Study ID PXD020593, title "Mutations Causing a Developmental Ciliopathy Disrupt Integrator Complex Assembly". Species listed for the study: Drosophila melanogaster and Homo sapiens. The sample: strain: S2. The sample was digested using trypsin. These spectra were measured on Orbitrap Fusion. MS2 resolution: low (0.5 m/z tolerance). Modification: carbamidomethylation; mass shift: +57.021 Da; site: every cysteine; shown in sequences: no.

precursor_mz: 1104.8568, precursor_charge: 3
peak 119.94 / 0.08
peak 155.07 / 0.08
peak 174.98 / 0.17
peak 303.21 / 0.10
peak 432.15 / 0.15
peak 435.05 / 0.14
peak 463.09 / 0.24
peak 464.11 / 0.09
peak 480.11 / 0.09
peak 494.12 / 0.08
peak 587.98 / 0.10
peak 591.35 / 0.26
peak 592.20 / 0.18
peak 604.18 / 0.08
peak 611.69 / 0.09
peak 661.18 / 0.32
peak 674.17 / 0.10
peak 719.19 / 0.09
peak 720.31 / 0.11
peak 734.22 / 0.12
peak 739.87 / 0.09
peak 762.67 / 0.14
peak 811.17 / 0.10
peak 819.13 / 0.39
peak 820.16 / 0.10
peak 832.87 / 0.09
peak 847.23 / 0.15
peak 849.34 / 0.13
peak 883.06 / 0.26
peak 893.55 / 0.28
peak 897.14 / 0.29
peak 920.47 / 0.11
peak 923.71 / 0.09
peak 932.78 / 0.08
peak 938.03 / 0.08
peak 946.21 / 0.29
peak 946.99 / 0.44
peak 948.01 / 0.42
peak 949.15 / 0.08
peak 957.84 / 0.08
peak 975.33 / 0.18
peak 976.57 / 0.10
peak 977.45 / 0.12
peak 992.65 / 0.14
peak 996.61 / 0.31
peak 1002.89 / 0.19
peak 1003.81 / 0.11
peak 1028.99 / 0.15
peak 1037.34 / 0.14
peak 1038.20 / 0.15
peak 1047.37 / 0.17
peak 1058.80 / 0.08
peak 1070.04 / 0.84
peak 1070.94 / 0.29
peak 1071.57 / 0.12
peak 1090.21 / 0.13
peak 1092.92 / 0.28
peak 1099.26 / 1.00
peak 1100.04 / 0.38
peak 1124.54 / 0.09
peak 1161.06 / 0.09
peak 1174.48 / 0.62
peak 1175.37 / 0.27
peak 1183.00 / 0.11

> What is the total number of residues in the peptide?
Residue count: 30.

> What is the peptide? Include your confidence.
- [Gln->pyro-Glu]-QTLHQQQQQAPQQHQVLSSSVESAGGDEQR (prob. 0.99)

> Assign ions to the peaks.
174.98 = y(1), 432.15 = y(3), 463.09 = b(4), 464.11 = b(4) 13C, 604.18 = y(5), 661.18 = y(6), 719.19 = b(6), 819.13 = y(8), 820.16 = y(8) 13C, 832.87 = b(14)^2, 847.23 = b(7), 893.55 = y(17)^2, 897.14 = b(15)^2, 946.21 = b(16)^2, 957.84 = y(18)^2, 975.33 = b(8), 996.61 = y(27)^3, 1002.89 = b(17)^2, 1037.34 = b(18)-H2O^2, 1047.37 = y(10), 1070.04 = y(20)^2, 1090.21 = b(19)^2, 1124.54 = b(20)-H2O^2, 1174.48 = b(10), 1175.37 = b(10) 13C, 1183.00 = b(21)^2

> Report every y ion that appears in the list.
y1, y3, y5, y6, y8, y10, y17, y18, y20 and y27.

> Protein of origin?
La-related protein Larp4B (Larp4B, Q9I7T7, Drosophila melanogaster), residues 1101 to 1130.